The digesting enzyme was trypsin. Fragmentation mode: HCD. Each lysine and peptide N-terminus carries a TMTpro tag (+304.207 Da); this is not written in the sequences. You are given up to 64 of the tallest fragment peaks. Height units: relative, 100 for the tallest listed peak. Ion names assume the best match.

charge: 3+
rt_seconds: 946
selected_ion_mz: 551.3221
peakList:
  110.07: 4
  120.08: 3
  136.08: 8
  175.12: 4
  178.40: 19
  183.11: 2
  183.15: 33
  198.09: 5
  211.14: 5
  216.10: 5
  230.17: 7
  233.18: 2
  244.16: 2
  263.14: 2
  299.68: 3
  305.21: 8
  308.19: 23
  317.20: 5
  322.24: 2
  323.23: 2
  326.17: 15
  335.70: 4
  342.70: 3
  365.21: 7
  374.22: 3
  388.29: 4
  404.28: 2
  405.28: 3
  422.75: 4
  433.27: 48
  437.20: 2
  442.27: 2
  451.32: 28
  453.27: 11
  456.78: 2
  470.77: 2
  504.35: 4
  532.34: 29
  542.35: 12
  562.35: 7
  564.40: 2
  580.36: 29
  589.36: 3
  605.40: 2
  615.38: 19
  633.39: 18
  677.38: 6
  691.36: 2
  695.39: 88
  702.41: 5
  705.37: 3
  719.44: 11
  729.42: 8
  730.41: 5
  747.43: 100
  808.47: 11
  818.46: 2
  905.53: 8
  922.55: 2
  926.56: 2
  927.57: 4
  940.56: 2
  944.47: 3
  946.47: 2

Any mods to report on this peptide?
Modifications to report: none.

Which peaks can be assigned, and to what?
183.15 → int(PI-CO)
198.09 → int(TN-H2O)
211.14 → int(PI)
216.10 → int(TN)
305.21 → whole tag
326.17 → int(PID)
405.28 → a1
433.27 → b1
451.32 → y1
453.27 → y5(2+)
504.35 → a2
532.34 → b2
562.35 → y2-H2O
580.36 → y2
605.40 → a3
615.38 → b3-H2O
633.39 → b3
677.38 → y3-H2O
695.39 → y3
719.44 → a4
729.42 → b4-H2O
730.41 → b4-NH3
747.43 → b4
808.47 → y4
905.53 → y5

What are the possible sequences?
QVTNPIDEK
Match confidence: secure

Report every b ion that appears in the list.
b1, b2, b3 and b4.